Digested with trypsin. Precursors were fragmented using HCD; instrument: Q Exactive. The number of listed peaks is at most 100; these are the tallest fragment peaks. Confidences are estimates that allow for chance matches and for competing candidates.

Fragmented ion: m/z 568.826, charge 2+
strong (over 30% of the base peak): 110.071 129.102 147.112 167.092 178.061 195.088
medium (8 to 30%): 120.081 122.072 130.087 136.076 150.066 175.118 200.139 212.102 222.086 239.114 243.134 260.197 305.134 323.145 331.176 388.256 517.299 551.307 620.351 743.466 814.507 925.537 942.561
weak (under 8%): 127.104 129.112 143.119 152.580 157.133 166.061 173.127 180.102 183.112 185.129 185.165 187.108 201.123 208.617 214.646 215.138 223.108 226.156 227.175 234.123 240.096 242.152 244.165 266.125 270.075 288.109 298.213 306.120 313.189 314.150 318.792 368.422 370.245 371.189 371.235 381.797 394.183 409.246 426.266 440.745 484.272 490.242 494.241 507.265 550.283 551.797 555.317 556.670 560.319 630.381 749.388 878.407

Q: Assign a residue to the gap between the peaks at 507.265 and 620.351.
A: The gap equals 113.086 and corresponds to leucine or isoleucine (L/I), which has a residue mass of 113.084.

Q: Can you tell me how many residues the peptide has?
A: The peptide has 10 residues.

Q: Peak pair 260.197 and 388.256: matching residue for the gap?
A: Here the gap is 128.059, a match for glutamine (Q) with its residue mass of 128.059.

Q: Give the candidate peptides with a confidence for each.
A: GHQALLEQLK
Confidence: 0.99

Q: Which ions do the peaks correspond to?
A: immonium H 110.071, y1-H2O 129.102, y1-NH3 130.087, y1 147.112, int AL-CO 157.133, a2 167.092, int AL 185.129, b2 195.088, int LE-CO 215.138, int LL 227.175, int QL 242.152, int LE 243.134, y2 260.197, int HQ 266.125, int ALL 298.213, b3-H2O 305.134, b3-NH3 306.120, int QAL 313.189, b3 323.145, y3-H2O 370.245, int LEQ 371.189, y3 388.256, b4 394.183, b5-NH3 490.242, b5 507.265, y4 517.299, b6 620.351, y5 630.381, y6 743.466, b7 749.388, y7 814.507, y8-NH3 925.537, y8 942.561

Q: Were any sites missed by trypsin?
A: No.

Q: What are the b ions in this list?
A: b2, b3, b4, b5, b6 and b7.

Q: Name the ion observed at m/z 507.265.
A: Peak at m/z 507.265, assigned b5: the first 5 residues (GHQAL), charge 1+.